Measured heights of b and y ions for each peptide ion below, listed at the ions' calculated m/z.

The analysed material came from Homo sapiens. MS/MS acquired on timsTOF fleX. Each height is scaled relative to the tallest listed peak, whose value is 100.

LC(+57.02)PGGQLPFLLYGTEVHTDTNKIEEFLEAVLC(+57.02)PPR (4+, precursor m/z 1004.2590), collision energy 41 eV
274.122 53 b2
369.224 90 y3
428.196 56 b4
485.218 56 b5
529.255 100 y4
613.276 95 b6
642.339 35 y5
726.360 91 b7
741.408 82 y6
812.445 53 y7
941.487 49 y8
941.980 9 b17^2+
1054.571 87 y9
1196.650 37 b11
1201.640 20 y10
1328.158 69 y23^2+
1330.682 24 y11
1416.734 33 b13
1466.231 58 y25^2+
1644.834 53 y28^2+
1646.825 62 b15

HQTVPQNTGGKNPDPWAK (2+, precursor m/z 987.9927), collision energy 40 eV
466.241 30 b4
501.282 57 y4
713.362 68 y6
1069.542 100 y10
1509.745 24 y14

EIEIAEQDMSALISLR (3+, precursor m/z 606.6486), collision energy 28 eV
243.134 37 b2
372.177 82 b3
375.235 100 y3
380.240 68 y7^2+
445.760 62 y8^2+
485.261 37 b4
488.319 7 y4
556.298 51 b5
567.303 56 y10^2+
601.403 44 y5
631.824 49 y11^2+
667.343 44 y12^2+
672.440 48 y6
685.340 22 b6
759.472 73 y7
813.399 19 b7
890.513 38 y8
928.426 49 b8
1005.540 17 y9
1217.535 17 b11

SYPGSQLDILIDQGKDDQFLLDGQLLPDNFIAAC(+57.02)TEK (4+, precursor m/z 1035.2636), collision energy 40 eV
348.155 42 b3
537.234 63 y4
608.271 63 y5
633.295 63 y11^2+
679.308 26 y6
689.837 49 y12^2+
792.392 100 y7
923.447 46 b17^2+
987.476 47 b18^2+
1053.503 40 y9
1117.552 81 b20^2+
1174.094 40 b21^2+
1260.119 15 b23^2+
1265.583 38 y11
1302.658 37 b12
1324.148 44 b24^2+
1326.155 58 y23^2+
1378.667 37 y12
1380.690 66 b25^2+
1437.232 65 b26^2+

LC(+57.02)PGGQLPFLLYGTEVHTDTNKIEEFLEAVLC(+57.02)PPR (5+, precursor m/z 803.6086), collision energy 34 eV
274.122 24 b2
321.673 36 y5^2+
369.224 15 y3
485.218 8 b5
529.255 100 y4
601.324 10 y10^2+
613.276 31 b6
642.339 84 y5
726.360 34 b7
741.408 57 y6
812.445 27 y7
823.413 42 b8
941.487 44 y8
958.501 34 y16^2+
970.482 28 b9
1054.571 50 y9
1066.538 20 y18^2+
1083.566 5 b10
1135.068 21 y19^2+
1196.650 34 b11
1201.640 17 y10
1278.152 25 b23^2+
1330.682 18 y11

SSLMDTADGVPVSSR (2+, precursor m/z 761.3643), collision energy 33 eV
288.155 34 b3
349.183 43 y3
419.196 34 b4
534.223 31 b5
545.304 100 y5
635.271 22 b6
644.373 43 y6
701.394 61 y7
706.308 37 b7
816.421 63 y8
821.335 7 b8
878.356 56 b9
887.458 7 y9
977.424 34 b10
988.506 36 y10
1103.533 49 y11
1173.546 43 b12
1234.573 29 y12

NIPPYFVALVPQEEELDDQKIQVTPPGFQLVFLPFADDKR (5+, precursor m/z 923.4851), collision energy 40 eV
554.793 87 y9^2+
604.305 25 y5
604.327 28 y10^2+
732.372 81 b6
751.373 62 y6
831.440 37 b7
848.426 100 y7
875.470 46 y15^2+
902.477 33 b8
923.996 72 y16^2+
961.510 15 y8
974.520 19 y17^2+
1015.561 40 b9
1088.083 46 y19^2+
1108.579 33 y9
1114.630 29 b10
1207.647 27 y10
1208.673 81 y21^2+
1220.126 46 b21^2+
1320.731 49 y11
1339.741 8 b12

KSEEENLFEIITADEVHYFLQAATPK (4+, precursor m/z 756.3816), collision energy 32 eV
244.166 41 y2
345.177 39 b3
415.698 31 b7^2+
474.219 12 b4
489.232 42 b8^2+
553.754 57 b9^2+
588.314 37 y10^2+
610.296 100 b10^2+
615.346 25 y6
637.848 7 y11^2+
666.838 37 b11^2+
702.370 36 y12^2+
717.305 52 b6
717.362 91 b12^2+
728.430 41 y7
759.883 33 y13^2+
795.402 49 y14^2+
830.389 54 b7
845.925 64 y15^2+
875.499 12 y8
902.467 100 y16^2+
959.009 30 y17^2+
977.457 57 b8
1023.531 34 y18^2+
1038.562 25 y9
1074.510 29 b18^2+
1106.500 63 b9
1175.621 38 y10
1219.584 7 b10
1447.708 6 y25^2+

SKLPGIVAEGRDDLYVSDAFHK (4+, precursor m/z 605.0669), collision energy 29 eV
216.134 49 b2
284.172 11 y2
309.156 43 y5^2+
329.218 52 b3
383.745 62 b8^2+
402.206 49 y7^2+
431.240 50 y3
483.293 28 b5
483.738 67 y8^2+
596.377 21 b6
617.304 35 y5
669.854 55 b13^2+
695.445 15 b7
704.336 92 y6
726.396 100 b14^2+
761.868 38 y13^2+
766.482 16 b8
803.405 45 y7
807.928 13 b15^2+
826.389 35 y14^2+
857.462 37 b16^2+
861.908 74 y15^2+
911.442 23 y16^2+
966.468 27 y8
996.495 34 y18^2+
1045.021 33 y19^2+

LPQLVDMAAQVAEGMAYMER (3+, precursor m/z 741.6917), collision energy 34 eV
304.162 51 y2
339.203 26 b3
435.202 32 y3
452.287 6 b4
493.707 33 y8^2+
529.226 27 y9^2+
551.355 16 b5
578.760 45 y10^2+
598.265 36 y4
642.789 51 y11^2+
666.382 22 b6
669.302 71 y5
797.423 23 b7
800.343 23 y6
857.364 43 y7
868.460 72 b8
939.497 100 b9
986.407 33 y8
1057.444 31 y9
1067.555 47 b10
1156.513 27 y10
1166.624 29 b11
1237.661 21 b12
1284.571 15 y11
1366.703 18 b13

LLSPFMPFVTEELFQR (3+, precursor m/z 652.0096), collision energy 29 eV
303.178 59 y2
314.207 8 b3
450.246 95 y3
461.735 87 y7^2+
511.269 79 y8^2+
558.329 61 b5
563.330 56 y4
633.330 100 y10^2+
689.369 62 b6
692.373 97 y5
786.422 50 b7
820.911 79 y13^2+
821.415 44 y6
864.427 84 y14^2+
922.463 46 y7
933.490 58 b8
1021.531 20 y8
1032.559 9 b9
1265.652 31 y10
1391.692 19 b12